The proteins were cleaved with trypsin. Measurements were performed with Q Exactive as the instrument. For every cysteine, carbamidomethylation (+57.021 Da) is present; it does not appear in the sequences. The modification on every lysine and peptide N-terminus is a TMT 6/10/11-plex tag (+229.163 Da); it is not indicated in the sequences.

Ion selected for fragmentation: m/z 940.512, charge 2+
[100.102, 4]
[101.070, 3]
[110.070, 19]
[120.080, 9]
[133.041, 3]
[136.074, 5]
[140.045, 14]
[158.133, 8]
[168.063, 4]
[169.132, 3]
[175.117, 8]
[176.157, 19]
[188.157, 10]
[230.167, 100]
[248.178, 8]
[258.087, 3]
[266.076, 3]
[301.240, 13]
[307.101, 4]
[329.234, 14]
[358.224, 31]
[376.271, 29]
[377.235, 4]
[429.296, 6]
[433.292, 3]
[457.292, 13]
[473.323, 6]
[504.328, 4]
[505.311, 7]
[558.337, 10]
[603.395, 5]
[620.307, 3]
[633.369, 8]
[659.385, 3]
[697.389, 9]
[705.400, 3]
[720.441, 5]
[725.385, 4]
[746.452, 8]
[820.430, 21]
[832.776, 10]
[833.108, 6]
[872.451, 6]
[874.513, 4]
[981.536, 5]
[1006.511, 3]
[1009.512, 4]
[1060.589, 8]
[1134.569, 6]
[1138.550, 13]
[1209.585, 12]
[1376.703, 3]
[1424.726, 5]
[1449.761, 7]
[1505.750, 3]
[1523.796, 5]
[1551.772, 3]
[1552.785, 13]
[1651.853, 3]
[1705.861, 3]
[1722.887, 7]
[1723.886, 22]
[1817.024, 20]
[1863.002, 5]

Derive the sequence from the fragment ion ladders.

The precursor is at m/z 940.512, its charge is 2+, and its neutral mass is 1879.009 Da.

y ladder (C-terminus first), start = water + proton (19.018):
y1 376.271: +357.253 = K(+229.16)
y2 505.311: +129.040 = E
y3 633.369: +128.058 = Q
y4 746.452: +113.083 = L/I
y5 874.513: +128.061 = Q
y6 1060.589: +186.076 = W
Remainder from the last y ion to MH+: 819.43 = a gap (residues unknown)

b ladder from the N-terminus, baseline proton = 1.007:
b1 358.224: +357.217 = Q with the terminal +229.16
b2 457.292: +99.068 = V
b3 558.337: +101.045 = T
b4 705.400: +147.063 = F
b5 820.430: +115.030 = D
b6 1006.511: +186.081 = W
b7 1134.569: +128.058 = Q

The matching sequence is QVTFDWQLQEK, which has a calculated mass of 1879.025 Da. The steps do not tell L from I, so the letters chosen there are not shown by the ladders.

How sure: very strong
Explained peaks: {"Q immonium": 101.07, "F immonium": 120.08, "whole tag": 230.17, "b1": 358.22, "y1": 376.27, "a2": 429.30, "b2": 457.29, "y2": 505.31, "b3": 558.34, "y3": 633.37, "b4": 705.40, "y4": 746.45, "b5": 820.43, "y5": 874.51, "b6": 1006.51, "y6": 1060.59, "b7": 1134.57}